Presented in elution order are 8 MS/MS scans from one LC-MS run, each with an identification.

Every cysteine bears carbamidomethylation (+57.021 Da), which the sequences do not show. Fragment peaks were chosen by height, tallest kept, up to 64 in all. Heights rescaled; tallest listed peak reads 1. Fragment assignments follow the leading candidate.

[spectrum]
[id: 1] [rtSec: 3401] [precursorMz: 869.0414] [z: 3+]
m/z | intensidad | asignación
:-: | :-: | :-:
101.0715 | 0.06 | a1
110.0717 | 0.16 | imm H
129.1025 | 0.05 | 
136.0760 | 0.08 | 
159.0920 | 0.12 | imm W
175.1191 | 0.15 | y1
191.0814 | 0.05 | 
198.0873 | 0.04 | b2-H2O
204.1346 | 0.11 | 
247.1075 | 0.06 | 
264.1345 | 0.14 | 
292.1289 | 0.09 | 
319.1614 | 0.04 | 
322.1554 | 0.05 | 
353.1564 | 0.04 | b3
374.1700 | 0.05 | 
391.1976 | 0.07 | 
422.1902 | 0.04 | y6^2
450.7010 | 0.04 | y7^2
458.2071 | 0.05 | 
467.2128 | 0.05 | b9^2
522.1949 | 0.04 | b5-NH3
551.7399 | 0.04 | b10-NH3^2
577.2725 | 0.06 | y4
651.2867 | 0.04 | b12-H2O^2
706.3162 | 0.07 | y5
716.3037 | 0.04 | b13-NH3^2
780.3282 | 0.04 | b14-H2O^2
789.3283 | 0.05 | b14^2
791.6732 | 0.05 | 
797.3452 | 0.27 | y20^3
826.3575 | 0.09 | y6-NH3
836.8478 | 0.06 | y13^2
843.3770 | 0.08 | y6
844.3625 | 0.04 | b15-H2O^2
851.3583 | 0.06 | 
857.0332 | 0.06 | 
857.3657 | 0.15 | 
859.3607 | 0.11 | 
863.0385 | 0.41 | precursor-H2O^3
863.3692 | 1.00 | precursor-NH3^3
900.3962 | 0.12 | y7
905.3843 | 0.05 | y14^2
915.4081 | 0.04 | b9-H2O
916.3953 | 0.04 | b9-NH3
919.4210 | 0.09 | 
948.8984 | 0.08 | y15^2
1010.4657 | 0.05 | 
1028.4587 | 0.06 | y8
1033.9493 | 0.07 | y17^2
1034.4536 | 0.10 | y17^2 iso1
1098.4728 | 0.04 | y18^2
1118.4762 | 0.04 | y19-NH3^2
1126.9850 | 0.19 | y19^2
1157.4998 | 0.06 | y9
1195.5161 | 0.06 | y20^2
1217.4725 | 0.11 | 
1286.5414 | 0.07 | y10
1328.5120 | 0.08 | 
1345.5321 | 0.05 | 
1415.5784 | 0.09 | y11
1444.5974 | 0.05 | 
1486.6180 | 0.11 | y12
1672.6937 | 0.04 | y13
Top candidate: QSHGEGLSHWAEEEQGHQ[Deamidated]TWDR 99%

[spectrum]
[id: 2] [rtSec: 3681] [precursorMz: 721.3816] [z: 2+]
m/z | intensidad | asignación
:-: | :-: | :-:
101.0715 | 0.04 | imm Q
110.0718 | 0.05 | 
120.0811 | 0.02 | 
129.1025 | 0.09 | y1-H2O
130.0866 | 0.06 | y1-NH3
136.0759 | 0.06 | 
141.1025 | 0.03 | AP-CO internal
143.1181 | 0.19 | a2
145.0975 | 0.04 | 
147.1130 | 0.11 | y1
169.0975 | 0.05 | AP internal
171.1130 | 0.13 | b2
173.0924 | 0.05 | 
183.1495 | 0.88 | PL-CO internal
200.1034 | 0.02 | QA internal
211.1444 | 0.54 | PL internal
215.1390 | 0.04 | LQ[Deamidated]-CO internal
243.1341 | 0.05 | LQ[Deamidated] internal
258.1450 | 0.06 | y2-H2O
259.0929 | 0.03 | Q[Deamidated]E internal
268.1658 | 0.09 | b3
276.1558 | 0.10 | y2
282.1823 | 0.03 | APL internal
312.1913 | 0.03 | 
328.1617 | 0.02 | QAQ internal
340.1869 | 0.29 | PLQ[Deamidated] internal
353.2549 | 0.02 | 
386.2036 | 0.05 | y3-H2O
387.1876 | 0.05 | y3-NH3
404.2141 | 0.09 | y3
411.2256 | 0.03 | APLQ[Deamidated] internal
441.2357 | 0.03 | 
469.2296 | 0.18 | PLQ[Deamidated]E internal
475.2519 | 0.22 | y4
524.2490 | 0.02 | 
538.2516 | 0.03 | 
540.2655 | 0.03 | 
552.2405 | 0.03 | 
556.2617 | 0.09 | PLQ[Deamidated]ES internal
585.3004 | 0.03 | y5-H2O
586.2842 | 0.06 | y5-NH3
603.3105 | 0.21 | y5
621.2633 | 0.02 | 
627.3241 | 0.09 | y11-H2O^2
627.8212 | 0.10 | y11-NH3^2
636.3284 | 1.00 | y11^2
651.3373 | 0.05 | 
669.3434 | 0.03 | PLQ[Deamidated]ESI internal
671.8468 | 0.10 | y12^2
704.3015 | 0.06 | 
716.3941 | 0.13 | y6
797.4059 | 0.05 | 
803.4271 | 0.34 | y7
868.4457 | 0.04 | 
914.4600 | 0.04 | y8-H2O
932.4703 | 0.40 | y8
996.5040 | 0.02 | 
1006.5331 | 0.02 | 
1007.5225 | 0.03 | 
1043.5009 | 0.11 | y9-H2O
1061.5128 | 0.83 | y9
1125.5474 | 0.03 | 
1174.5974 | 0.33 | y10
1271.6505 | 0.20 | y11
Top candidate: VAPLQ[Deamidated]ESIQAQEK 99%

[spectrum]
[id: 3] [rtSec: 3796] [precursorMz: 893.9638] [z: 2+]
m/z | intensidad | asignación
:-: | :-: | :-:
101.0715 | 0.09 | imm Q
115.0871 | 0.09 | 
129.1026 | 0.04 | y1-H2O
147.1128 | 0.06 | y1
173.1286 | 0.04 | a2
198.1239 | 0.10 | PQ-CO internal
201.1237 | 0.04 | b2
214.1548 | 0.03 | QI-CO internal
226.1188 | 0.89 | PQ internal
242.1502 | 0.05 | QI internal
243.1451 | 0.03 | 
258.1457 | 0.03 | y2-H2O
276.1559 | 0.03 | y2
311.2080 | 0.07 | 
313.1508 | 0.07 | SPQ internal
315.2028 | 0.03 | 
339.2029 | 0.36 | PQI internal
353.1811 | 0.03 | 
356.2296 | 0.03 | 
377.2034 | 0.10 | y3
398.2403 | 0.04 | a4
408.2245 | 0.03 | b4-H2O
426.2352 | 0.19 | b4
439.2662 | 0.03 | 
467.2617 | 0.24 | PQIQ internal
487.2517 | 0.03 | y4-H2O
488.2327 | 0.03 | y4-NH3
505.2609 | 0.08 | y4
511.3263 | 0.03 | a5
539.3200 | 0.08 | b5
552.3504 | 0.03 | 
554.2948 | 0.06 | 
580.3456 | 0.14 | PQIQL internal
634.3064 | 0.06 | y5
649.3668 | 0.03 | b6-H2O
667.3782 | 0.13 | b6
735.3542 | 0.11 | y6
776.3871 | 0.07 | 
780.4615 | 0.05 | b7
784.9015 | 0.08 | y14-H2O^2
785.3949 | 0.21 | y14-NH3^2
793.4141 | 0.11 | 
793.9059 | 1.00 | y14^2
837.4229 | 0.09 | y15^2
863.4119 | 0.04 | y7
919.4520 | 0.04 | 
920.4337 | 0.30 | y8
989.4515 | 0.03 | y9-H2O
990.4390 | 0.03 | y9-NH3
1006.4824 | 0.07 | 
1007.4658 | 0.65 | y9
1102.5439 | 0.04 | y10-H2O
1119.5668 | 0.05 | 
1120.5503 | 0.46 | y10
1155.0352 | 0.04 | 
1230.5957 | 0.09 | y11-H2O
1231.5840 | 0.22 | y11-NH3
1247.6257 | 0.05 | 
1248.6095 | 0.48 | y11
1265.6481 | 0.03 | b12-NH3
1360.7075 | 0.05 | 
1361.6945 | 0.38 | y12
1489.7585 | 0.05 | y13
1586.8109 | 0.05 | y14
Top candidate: ISPQIQLSGQTEQTQ[Deamidated]K 99%

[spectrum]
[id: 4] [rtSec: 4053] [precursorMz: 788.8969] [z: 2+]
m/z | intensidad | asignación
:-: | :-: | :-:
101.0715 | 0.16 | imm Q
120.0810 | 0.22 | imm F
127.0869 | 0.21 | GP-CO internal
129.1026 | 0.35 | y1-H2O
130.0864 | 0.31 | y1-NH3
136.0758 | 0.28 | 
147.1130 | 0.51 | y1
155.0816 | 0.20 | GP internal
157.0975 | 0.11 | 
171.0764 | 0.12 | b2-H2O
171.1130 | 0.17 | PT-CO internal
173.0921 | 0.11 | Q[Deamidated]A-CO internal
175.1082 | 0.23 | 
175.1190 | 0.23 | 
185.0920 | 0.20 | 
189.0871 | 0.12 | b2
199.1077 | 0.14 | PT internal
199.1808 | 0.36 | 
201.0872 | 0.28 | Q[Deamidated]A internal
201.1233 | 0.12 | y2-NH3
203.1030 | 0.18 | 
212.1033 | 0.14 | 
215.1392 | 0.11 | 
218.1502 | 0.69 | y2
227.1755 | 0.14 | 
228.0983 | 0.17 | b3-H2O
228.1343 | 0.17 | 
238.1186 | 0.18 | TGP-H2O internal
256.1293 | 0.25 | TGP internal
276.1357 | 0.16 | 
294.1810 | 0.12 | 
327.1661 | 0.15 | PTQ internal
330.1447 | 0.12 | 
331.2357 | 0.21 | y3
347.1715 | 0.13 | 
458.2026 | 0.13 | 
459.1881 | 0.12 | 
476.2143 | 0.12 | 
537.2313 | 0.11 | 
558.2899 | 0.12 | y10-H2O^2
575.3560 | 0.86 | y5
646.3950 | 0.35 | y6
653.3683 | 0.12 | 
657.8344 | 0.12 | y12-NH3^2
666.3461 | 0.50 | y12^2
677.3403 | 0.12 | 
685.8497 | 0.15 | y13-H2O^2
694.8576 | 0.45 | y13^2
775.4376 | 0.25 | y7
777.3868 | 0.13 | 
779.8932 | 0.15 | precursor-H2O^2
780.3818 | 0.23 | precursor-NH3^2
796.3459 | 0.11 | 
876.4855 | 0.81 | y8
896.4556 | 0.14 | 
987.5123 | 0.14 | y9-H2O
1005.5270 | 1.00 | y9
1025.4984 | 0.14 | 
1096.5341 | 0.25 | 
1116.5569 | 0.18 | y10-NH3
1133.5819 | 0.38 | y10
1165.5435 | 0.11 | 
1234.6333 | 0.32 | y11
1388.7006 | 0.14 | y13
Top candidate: STGPTQETQ[Deamidated]APFIAK 99%

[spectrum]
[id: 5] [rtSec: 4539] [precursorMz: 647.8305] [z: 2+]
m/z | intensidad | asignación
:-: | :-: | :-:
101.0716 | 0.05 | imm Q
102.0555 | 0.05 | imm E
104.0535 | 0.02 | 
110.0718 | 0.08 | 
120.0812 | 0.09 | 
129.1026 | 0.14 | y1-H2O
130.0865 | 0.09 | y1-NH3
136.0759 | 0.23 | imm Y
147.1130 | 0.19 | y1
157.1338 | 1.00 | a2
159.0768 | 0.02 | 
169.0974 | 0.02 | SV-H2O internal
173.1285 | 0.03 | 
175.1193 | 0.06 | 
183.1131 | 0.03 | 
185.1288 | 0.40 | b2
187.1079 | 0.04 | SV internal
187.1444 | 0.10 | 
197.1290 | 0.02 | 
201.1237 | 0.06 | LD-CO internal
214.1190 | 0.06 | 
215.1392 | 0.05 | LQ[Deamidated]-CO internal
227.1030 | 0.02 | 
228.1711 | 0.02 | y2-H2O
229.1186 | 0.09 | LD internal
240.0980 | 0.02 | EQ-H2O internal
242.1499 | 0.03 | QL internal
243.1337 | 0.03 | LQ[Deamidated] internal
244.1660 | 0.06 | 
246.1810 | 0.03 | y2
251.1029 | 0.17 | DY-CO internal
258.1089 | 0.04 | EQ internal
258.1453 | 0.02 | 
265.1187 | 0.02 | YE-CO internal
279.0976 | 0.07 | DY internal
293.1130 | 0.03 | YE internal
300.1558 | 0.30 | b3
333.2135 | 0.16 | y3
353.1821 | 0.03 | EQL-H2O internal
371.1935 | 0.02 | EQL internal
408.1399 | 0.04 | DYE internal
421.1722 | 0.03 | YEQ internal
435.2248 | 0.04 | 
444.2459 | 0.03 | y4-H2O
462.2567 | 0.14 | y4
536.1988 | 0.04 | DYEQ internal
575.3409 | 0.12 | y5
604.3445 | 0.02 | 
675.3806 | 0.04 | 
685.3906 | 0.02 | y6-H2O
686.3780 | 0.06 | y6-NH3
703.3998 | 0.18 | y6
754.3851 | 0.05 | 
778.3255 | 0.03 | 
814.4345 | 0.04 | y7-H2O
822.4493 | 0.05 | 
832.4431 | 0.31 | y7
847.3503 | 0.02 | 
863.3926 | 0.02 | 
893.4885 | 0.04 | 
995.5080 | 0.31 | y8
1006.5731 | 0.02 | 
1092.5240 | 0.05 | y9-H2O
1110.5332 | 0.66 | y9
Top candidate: ALDYEQLQ[Deamidated]SVK 99%

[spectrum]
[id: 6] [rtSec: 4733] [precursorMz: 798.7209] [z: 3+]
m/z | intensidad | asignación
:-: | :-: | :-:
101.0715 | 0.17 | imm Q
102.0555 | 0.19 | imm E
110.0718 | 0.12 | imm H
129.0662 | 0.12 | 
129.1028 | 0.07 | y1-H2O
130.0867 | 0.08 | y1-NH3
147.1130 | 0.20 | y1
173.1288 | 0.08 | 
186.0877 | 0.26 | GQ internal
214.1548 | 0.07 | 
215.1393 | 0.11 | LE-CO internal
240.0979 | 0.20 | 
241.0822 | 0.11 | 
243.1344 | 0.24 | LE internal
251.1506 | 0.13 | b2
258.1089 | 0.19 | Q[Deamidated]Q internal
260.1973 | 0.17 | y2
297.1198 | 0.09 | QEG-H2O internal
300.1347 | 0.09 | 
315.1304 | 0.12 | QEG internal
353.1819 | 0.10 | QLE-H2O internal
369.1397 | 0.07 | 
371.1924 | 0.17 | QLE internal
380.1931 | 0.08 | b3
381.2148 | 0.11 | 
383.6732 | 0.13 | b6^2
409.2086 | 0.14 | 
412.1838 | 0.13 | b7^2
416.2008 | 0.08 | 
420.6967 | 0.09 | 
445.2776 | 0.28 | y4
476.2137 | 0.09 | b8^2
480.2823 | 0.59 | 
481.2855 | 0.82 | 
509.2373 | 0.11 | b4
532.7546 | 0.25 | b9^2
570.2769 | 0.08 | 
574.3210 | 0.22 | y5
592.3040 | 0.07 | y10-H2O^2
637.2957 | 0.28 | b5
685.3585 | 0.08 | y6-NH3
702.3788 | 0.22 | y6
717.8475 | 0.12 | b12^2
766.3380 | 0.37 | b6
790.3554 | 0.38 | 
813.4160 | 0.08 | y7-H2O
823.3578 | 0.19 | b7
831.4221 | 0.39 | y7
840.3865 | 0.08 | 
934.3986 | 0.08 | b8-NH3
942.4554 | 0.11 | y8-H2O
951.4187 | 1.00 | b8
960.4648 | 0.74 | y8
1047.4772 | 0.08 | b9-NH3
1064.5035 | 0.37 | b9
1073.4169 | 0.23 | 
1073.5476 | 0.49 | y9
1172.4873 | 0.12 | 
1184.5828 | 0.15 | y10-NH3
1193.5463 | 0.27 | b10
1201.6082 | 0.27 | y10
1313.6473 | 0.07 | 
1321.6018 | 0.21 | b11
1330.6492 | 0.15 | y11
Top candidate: HLEQ[Deamidated]QEGQLEQLEEQEGQLK 95%

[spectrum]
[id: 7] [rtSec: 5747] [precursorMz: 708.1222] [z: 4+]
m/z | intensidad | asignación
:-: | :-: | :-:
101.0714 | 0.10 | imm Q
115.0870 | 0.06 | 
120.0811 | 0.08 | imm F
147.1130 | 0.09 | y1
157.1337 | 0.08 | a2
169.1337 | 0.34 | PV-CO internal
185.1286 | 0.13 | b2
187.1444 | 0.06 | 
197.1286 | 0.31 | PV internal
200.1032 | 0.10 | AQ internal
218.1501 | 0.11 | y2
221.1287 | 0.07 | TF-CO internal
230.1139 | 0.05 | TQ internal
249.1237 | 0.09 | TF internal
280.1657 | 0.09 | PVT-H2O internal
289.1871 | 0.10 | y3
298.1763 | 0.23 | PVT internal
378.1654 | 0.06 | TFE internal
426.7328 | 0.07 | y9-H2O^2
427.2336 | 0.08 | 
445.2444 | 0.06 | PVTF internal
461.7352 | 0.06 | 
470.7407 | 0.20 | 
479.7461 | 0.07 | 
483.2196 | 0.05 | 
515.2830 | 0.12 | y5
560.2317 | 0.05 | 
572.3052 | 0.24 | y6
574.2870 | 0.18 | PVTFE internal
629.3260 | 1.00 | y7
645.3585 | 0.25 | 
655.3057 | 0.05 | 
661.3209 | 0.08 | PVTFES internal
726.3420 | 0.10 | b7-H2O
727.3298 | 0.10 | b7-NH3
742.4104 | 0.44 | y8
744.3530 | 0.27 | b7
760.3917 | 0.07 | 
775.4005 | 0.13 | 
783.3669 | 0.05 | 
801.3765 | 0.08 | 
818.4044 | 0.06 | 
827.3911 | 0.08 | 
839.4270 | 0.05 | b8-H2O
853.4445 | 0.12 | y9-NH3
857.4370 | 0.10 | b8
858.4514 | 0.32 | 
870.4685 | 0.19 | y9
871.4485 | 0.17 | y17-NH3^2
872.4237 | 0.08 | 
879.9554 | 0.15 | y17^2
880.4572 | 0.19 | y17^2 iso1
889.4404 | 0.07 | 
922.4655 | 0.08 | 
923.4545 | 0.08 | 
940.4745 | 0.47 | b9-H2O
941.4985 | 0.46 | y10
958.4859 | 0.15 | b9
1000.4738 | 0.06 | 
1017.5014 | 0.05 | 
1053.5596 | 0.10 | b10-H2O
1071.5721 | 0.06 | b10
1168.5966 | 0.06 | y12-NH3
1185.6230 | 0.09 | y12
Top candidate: LATQSNEITIPVTFESR[Deamidated]AQLGGPEAAK 95%

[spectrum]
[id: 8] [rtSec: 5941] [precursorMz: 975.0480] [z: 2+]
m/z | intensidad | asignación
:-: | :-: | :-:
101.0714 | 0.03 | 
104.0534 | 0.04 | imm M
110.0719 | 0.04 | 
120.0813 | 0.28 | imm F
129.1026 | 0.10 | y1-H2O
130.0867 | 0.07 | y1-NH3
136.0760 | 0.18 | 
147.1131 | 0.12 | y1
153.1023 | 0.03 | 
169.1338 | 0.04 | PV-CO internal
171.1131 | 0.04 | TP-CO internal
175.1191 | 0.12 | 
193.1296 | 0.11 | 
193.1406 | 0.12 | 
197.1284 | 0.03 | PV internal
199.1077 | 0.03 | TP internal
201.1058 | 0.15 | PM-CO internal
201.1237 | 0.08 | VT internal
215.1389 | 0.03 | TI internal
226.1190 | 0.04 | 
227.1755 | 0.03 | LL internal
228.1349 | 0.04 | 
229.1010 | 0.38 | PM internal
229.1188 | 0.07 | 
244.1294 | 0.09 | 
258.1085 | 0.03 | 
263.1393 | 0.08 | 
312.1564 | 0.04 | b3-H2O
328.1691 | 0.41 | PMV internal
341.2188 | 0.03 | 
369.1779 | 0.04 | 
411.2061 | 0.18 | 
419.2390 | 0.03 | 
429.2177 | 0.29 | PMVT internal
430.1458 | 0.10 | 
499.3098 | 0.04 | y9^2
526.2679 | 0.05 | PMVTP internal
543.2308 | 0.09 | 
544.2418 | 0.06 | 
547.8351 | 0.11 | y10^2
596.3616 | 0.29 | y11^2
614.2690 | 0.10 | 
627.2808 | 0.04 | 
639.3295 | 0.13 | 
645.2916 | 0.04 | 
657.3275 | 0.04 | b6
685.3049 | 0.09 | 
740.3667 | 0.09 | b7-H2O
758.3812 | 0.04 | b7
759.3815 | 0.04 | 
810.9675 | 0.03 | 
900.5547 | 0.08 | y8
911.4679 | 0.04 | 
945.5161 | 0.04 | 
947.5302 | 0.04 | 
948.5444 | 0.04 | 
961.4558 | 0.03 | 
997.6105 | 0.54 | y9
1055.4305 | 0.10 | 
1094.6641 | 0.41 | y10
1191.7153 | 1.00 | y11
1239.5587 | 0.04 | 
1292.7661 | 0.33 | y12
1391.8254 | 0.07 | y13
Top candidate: N[Deamidated]TIPMVTPPPPPVFSLLK 90%

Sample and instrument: The sample originates from Homo sapiens. The sample: material: saliva; clinical group: healthy; fraction: 1. The proteins had been digested by trypsin. Peptides were fragmented with HCD.